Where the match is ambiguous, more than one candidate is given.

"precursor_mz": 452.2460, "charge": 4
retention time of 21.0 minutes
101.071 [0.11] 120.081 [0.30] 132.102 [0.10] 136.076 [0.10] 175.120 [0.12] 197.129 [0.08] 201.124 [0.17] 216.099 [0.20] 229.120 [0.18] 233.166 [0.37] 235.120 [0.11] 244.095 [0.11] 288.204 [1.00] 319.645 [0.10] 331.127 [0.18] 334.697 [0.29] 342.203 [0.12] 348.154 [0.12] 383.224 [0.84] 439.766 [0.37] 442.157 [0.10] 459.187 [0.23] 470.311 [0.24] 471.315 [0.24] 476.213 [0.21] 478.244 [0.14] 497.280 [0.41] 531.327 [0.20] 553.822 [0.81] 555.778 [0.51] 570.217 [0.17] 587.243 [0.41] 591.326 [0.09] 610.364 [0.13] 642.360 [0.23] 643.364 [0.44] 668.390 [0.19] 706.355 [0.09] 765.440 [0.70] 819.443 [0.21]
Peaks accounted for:
175.120  y1
288.204  y2
531.327  y4
668.390  y5
334.697  y5^2
765.440  y6
383.224  y6^2
439.766  y7^2
497.280  y8^2
553.822  y9^2
610.364  y10^2
216.099  b2
331.127  b3
459.187  b4
587.243  b5
442.157  b4-NH3
570.217  b5-NH3
201.124  int. LD-CO
229.120  int. LD
235.120  int. PH
244.095  int. DQ
342.203  int. ILD
478.244  int. PHKD
591.326  int. PHKDL
101.071  immonium Q
Leading candidate: TNDQQILDLPHKDLR
ID confidence: very strong
Modified residues: none | Molecular formula: C77H128N24O26 | Error: +6.5 ppm | Share of listed intensity explained: 69% | Backbone bonds with an ion: 12 of 14 | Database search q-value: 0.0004 | Cleavage: one end was not made by the enzyme | Residues whose order the peaks leave open: T1-N2, K12-D13

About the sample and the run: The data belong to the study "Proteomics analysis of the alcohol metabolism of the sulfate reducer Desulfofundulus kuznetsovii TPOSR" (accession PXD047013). Source organism: Desulfofundulus sp. TPOSR. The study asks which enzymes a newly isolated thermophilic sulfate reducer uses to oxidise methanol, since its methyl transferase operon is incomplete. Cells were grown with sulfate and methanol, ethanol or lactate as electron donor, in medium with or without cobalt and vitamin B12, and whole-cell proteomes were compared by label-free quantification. Conditions of this sample: strain: TPOSR (DSM 110707); genome: GCF_011393055.1; material: cells; treatment: methanol (20 mM) as electron donor; time: mid-exponential phase. Digestion: trypsin. Run on Orbitrap Exploris 480, fragmented with HCD.